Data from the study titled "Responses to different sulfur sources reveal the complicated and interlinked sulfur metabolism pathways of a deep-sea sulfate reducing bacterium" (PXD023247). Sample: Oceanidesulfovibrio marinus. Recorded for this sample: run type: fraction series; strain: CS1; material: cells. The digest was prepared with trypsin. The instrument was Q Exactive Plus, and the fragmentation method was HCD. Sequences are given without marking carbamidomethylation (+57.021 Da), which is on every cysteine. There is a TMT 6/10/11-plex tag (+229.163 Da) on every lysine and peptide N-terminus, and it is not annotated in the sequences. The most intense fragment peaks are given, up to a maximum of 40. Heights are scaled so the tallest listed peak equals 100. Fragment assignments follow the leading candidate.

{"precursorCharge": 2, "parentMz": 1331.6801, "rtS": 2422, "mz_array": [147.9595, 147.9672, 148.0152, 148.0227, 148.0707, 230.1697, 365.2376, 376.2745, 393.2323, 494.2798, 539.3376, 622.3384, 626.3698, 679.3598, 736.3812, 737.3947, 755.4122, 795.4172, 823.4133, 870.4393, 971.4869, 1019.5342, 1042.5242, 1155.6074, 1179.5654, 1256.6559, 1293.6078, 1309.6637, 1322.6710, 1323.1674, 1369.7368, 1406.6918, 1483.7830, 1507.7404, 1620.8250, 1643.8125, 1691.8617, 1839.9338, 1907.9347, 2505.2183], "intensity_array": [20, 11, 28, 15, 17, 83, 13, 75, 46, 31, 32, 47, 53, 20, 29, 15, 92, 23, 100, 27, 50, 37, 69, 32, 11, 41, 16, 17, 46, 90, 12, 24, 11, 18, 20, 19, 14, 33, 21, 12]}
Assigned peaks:
376.2745: y1 +K
539.3376: y2 +Y
626.3698: y3 +S
755.4122: y4 +E
870.4393: y5 +D
971.4869: y6 +T
1042.5242: y7 +A
1155.6074: y8 +L
1256.6559: y9 +T
1369.7368: y10 +L
1483.7830: y11 +N
1643.8125: y12 +C
1839.9338: y14 +PV
393.2323: b1 +Y
494.2798: b2 +T
622.3384: b3 +Q
679.3598: b4 +G
736.3812: b5 +G
823.4133: b6 +S
1019.5342: b8 +PV
1179.5654: b9 +C
1293.6078: b10 +N
1406.6918: b11 +L
1507.7404: b12 +T
1620.8250: b13 +L
1691.8617: b14 +A
1907.9347: b16 +TD
737.3947: y4-18
365.2376: a1
795.4172: a6
1322.6710: precursor-18(2+)
1323.1674: precursor-17(2+)
230.1697: tag ion
Likeliest peptide: YTQGGSPVCNLTLATDESYK
Est. probability: 0.99
PTMs: only the fixed ones; Molecular formula: C110[13C]8H186N26[15N]2O39S; Theoretical neutral mass: 2661.3362 Da; Precursor error: +3.6 ppm; Bonds covered: 18 of 19; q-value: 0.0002; Species: Oceanidesulfovibrio marinus